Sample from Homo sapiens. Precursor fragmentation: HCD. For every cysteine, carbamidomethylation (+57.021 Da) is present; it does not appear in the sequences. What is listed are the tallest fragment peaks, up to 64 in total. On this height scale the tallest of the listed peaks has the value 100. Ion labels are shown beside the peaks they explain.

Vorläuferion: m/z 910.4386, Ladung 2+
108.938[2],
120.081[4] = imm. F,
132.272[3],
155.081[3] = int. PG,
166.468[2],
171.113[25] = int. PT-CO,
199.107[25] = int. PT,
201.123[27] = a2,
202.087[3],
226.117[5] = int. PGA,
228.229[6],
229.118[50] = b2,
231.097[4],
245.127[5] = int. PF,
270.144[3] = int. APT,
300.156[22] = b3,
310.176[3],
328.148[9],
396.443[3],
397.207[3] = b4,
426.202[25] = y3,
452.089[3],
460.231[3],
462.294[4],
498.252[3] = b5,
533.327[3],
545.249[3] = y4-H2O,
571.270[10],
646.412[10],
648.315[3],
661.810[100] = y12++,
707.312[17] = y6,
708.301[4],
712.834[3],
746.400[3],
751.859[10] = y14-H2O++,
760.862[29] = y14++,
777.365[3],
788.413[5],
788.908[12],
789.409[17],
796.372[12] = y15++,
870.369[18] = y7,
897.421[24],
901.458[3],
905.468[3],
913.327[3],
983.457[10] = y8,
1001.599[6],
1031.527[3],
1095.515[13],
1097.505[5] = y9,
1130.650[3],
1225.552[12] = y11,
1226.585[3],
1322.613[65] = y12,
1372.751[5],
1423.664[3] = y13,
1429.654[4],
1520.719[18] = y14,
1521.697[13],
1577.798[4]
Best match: DLAPTPGANLYGSHPFY (prob. 99%)
Modifications: none | Formula: C85H118N20O25 | Monoisotopic mass: 1818.8577 Da | Precursor error: +2.7 ppm | Share of listed intensity explained: 71% | Protein match: Lysosomal alpha-glucosidase (GAA, P10253) | Location: 282-298 | Species: Homo sapiens